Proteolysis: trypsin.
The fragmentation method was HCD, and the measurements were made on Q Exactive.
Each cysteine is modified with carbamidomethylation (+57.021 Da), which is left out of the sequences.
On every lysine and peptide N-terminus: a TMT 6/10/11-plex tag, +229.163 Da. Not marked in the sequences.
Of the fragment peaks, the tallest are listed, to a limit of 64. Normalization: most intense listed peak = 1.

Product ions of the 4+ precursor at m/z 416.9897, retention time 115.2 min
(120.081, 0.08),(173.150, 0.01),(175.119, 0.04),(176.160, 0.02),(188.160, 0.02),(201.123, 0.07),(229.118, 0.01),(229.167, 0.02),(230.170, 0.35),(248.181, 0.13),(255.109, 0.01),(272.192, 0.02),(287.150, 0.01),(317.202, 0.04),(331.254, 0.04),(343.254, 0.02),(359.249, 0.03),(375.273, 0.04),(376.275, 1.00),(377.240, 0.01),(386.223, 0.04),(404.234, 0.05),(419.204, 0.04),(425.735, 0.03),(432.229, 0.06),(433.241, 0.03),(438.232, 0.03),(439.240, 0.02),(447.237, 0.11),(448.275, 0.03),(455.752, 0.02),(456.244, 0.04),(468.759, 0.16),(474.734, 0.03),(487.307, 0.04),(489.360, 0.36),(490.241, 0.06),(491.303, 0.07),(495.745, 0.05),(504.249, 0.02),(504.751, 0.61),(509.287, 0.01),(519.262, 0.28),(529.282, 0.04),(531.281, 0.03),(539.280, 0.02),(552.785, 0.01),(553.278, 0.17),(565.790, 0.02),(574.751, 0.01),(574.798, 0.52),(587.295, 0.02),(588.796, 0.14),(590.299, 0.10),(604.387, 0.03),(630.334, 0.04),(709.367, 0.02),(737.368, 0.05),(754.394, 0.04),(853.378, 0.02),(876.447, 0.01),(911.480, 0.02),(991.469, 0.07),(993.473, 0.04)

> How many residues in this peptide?
A total of 11 residues.

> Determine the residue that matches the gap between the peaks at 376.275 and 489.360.
Spacing 113.085 -> leucine or isoleucine (L/I), residue mass 113.084.

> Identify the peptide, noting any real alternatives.
SSDAFRDPAIK (prob. 0.99)

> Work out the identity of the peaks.
376.275 [y1], 504.751 [b7^2], 489.360 [y2], 230.170 [cleaved tag], 519.262 [b3], 553.278 [b8^2], 588.796 [b9^2], 447.237 [b6^2], 590.299 [b4], 120.081 [imm(F)], 991.469 [b7-NH3], 490.241 [int. DAFR], 737.368 [b5], 495.745 [b7-H2O^2], 404.234 [b2], 317.202 [b1], 419.204 [int. FRD], 386.223 [b2-H2O], 438.232 [b6-H2O^2], 359.249 [y1-NH3], 272.192 [y3-NH3^2], 709.367 [a5], 876.447 [b6-NH3]